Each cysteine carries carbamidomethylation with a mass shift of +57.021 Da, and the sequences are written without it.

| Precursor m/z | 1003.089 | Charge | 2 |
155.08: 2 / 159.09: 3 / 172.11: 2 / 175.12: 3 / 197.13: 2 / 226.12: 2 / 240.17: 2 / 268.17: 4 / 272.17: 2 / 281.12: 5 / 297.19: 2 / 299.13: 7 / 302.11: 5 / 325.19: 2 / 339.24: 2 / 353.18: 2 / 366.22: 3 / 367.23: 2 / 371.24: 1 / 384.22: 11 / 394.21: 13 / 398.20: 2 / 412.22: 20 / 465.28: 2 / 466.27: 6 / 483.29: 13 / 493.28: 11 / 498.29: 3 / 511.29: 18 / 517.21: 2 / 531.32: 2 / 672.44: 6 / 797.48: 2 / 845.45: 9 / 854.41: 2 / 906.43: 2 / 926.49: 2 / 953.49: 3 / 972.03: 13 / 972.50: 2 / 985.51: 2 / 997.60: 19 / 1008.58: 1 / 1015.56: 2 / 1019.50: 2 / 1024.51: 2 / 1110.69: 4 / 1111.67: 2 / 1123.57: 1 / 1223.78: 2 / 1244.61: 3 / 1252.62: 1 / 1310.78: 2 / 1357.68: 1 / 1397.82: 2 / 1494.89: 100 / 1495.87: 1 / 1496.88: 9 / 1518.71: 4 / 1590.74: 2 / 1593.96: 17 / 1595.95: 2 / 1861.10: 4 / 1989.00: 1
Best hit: SGPGIVPSSLLPIDVSVVLR [firm, 99%]
Molecular formula: C91H157N23O27
Bonds covered: 10 of 19
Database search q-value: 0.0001
Neutral mass: 2004.163 Da
Explained peaks:
155.08: 2 [int GP] / 159.09: 3 [none] / 172.11: 2 [none] / 175.12: 3 [y1] / 197.13: 2 [int VP] / 226.12: 2 [none] / 240.17: 2 [none] / 268.17: 4 [int PGI] / 272.17: 2 [none] / 281.12: 5 [b4-H2O] / 297.19: 2 [none] / 299.13: 7 [b4] / 302.11: 5 [none] / 325.19: 2 [int GPGI] / 339.24: 2 [none] / 353.18: 2 [none] / 366.22: 3 [none] / 367.23: 2 [int PGIV] / 371.24: 1 [none] / 384.22: 11 [a5] / 394.21: 13 [b5-H2O] / 398.20: 2 [none] / 412.22: 20 [b5] / 465.28: 2 [none] / 466.27: 6 [none] / 483.29: 13 [a6] / 493.28: 11 [b6-H2O] / 498.29: 3 [int PSSLL] / 511.29: 18 [b6] / 517.21: 2 [none] / 531.32: 2 [none] / 672.44: 6 [y6] / 797.48: 2 [y15++] / 845.45: 9 [none] / 854.41: 2 [none] / 906.43: 2 [none] / 926.49: 2 [none] / 953.49: 3 [none] / 972.03: 13 [none] / 972.50: 2 [none] / 985.51: 2 [none] / 997.60: 19 [y9] / 1008.58: 1 [b11] / 1015.56: 2 [none] / 1019.50: 2 [none] / 1024.51: 2 [none] / 1110.69: 4 [y10] / 1111.67: 2 [none] / 1123.57: 1 [none] / 1223.78: 2 [y11] / 1244.61: 3 [none] / 1252.62: 1 [none] / 1310.78: 2 [none] / 1357.68: 1 [none] / 1397.82: 2 [y13] / 1494.89: 100 [y14] / 1495.87: 1 [none] / 1496.88: 9 [none] / 1518.71: 4 [none] / 1590.74: 2 [none] / 1593.96: 17 [y15] / 1595.95: 2 [none] / 1861.10: 4 [y18] / 1989.00: 1 [none]

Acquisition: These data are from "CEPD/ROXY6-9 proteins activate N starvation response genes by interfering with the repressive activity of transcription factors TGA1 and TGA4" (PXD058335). Material from Arabidopsis thaliana was analysed. Sample details: strain: Col-0; material: root; treatment: biotin 150 µM, 1 h; extract: streptavidin pull-down of biotinylated proteins. Enzymatic digestion was performed using trypsin. The mass spectrometer was Q Exactive HF. Note that fragments of known charge are reported as if singly charged.